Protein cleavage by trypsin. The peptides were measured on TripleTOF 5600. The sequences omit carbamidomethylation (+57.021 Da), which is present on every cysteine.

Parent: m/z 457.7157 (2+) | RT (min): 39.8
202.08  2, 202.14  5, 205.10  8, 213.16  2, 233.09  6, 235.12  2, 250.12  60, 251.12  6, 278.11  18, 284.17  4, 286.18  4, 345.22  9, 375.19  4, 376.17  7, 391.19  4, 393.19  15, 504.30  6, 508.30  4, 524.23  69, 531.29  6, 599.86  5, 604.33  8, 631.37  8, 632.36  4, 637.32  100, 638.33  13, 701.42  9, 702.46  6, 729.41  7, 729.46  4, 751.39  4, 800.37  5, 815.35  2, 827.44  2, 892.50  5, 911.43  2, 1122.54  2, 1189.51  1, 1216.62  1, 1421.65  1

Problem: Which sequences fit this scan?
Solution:
1. NYLMTVSS	strong, 95%

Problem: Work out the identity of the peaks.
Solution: b2 278.11 | b3 391.19 | y4 393.19 | y5 524.23 | y6 637.32 | y7 800.37

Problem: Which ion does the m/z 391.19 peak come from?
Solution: m/z 391.19 represents b3, namely the first 3 residues (NYL), charge 1+.

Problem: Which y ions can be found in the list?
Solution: y4, y5, y6 and y7.